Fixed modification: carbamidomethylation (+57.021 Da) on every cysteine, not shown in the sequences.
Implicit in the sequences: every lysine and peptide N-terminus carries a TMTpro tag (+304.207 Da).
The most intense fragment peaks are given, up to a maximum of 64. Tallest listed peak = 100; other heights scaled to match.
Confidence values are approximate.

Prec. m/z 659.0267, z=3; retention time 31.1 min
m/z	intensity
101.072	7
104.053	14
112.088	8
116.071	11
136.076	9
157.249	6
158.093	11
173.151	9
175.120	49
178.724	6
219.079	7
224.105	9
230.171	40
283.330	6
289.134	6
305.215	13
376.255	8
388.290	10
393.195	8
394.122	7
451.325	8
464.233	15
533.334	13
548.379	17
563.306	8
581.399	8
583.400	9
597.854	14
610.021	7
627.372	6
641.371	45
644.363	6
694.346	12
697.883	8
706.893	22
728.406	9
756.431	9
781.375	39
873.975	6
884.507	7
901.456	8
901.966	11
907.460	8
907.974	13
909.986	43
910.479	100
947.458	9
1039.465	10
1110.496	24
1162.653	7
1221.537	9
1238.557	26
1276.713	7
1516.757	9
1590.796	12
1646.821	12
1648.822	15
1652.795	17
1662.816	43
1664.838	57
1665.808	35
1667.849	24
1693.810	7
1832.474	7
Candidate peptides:
* KQAEESMVASMR - 99%
Modifications: only the fixed ones | Bonds covered: 10 of 11 | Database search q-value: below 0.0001 | Residues whose order the peaks leave open: S10-M11
Peaks accounted for: 101.072 immonium Q; 104.053 immonium M; 112.088 immonium R-NH3; 158.093 y1-NH3; 175.120 y1; 224.105 y4-NH3++; 289.134 y2-NH3; 305.215 intact tag; 393.195 y3; 464.233 y4; 533.334 b4++; 563.306 y5; 597.854 b5++; 641.371 b6++; 694.346 y6; 697.883 b7-H2O++; 706.893 b7++; 756.431 b8++; 781.375 y7; 1039.465 y9; 1110.496 y10; 1221.537 y11-NH3; 1238.557 y11

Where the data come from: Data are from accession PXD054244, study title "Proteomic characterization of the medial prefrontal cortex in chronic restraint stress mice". The sample was prepared from Mus musculus. The sample: material: medial prefrontal cortex. Digest: trypsin. Instrument used: Orbitrap Fusion Lumos.